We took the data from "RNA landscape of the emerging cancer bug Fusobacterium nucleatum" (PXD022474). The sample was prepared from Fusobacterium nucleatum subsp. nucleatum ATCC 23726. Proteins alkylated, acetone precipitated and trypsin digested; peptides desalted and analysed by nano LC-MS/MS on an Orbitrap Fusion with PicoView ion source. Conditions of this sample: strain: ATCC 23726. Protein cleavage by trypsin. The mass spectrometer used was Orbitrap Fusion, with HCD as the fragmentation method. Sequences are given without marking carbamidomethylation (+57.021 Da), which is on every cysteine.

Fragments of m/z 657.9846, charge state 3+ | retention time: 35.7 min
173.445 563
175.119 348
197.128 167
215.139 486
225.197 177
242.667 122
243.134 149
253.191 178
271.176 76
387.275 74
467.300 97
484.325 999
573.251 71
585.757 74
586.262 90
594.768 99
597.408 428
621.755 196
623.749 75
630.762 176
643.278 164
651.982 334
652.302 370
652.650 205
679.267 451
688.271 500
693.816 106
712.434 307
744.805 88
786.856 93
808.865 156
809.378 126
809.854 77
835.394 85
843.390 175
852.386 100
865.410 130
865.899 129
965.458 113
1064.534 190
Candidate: ELLTEYGFPGDDIPVIR plus a calcium ion in place of two protons (+37.947 Da), site not determined [90%]
Protein match: Elongation factor Tu (tuf, Q8R603); Organism: Fusobacterium nucleatum; Neutral mass: 1970.932 Da
Annotated peaks:
175.119 y1
197.128 PV internal
215.139 a2
242.667 y4^2
243.134 b2
271.176 y2-NH3
387.275 y3
467.300 y4-NH3
484.325 y4
597.408 y5
651.982 precursor-H2O^3
652.302 precursor-NH3^3
693.816 y12^2
712.434 y6
808.865 y14^2
865.410 y7